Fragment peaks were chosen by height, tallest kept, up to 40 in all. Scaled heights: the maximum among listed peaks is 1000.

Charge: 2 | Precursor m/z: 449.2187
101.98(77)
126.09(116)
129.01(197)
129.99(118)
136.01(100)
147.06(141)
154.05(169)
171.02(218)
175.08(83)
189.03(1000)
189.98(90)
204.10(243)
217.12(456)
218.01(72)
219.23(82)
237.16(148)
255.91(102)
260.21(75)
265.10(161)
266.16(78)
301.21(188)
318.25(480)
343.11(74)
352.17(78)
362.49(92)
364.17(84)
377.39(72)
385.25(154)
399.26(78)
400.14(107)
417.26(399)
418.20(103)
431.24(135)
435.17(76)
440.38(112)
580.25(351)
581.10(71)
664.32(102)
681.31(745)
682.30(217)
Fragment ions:
y1: 147.06
y2: 204.10
y3: 318.25
y4: 417.26
y5: 580.25
y6: 681.31
b2: 217.12
y1-H2O: 129.01
y4-H2O: 399.26
y6-NH3: 664.32
a2: 189.03
p-H2O^2: 440.38
Y immonium: 136.01
y4 isotope: 418.20
y5 isotope: 581.10
y6 isotope: 682.30
First choice: SETYVNGK
Est. probability: 0.99
Modified residues: none
Precursor mass error: -1.2 ppm
Explained intensity: 64%
Cleavages seen: 6 of 7
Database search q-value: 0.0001
From protein: Kinesin-like protein KIF1B (KIF1B, O60333)
Species: Homo sapiens
Stretches of unproven order: S1-E2

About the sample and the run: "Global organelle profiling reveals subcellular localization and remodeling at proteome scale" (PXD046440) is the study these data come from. Species in the dataset: Homo sapiens and Human coronavirus OC43. The study maps the subcellular location of human proteins by immuno-capture of organelles and subcellular structures from HEK293 cells carrying CRISPR-introduced endogenous tags, followed by mass spectrometry. It also profiles how protein localization changes after infection with coronavirus OC43. A centrifugation-based nuclear/organelle/cytosol fractionation complements the immunoprecipitations. The sample: strain: HEK293; material: cells. The peptides result from digestion with trypsin. Instrument: Orbitrap Fusion Lumos, HCD. Fragment masses are of low resolution, good to about 0.5 m/z.